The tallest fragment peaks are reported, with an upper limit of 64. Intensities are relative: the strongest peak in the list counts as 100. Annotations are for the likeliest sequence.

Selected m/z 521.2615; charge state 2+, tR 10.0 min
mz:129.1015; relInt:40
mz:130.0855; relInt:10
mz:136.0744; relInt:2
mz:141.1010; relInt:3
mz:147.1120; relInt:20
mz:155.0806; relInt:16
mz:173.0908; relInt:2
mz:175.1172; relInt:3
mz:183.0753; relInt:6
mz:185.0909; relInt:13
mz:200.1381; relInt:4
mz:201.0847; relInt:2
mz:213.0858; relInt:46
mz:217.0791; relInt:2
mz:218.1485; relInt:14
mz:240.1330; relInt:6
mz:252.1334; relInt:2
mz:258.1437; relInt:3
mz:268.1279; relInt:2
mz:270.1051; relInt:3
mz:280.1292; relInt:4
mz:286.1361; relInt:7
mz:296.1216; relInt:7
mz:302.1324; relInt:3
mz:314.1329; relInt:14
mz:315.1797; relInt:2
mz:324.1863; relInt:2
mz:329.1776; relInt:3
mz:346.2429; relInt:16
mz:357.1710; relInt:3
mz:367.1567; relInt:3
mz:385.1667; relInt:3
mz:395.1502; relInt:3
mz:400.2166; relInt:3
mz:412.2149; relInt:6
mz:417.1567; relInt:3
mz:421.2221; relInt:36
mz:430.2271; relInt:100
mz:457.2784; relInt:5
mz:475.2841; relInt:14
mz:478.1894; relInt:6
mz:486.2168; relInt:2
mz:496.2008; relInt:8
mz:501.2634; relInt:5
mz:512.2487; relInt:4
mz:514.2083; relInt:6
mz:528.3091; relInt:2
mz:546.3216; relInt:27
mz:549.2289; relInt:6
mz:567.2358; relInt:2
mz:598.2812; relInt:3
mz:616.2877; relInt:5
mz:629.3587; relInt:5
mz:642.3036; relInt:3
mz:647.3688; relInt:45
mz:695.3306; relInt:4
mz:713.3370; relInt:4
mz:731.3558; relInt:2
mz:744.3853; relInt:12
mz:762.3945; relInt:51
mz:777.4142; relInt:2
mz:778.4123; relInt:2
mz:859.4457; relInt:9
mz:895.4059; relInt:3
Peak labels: y_1-H2O+ 129.10, y_1-NH3+ 130.09, y_1+ 147.11, a_2+ 155.08, internal-TA 173.09, b_2+ 183.08, internal-PD-CO 185.09, y_2-H2O+ 200.14, internal-AE 201.08, internal-PD 213.09, internal-DT 217.08, y_2+ 218.15, internal-EK-H2O 240.13, a_3+ 252.13, internal-EK 258.14, b_3+ 280.13, internal-PDT-H2O 296.12, internal-TAE 302.13, internal-PDT 314.13, y_6-H2O++ 315.18, y_6++ 324.19, internal-AEK 329.18, y_3+ 346.24, a_4+ 367.16, internal-APDT 385.17, b_4+ 395.15, internal-AEKA 400.22, internal-DTAE 417.16, y_8-H2O++ 421.22, y_8++ 430.23, y_4-H2O+ 457.28, y_4+ 475.28, b_5-H2O+ 478.19, b_5+ 496.20, internal-PDTAE 514.21, y_5-H2O+ 528.31, y_5+ 546.32, b_6-H2O+ 549.23, b_6+ 567.24, y_6-H2O+ 629.36, internal-PDTAEK 642.30, y_6+ 647.37, y_7-H2O+ 744.39, y_7+ 762.39, y_8+ 859.45, b_9+ 895.41
Potential peptides:
- (-18.01)-EAPDTAEKAK | 0.75
Precursor neutral mass: 1040.508 Da

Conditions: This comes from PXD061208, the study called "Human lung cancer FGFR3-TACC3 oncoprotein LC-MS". The sample comes from Homo sapiens. Experimental condition: strain: A549; material: cell lysate immunoprecipitate; extract: anti-FLAG immunoprecipitation. Digested with trypsin. Instrument: Orbitrap Exploris 480; fragmentation: HCD.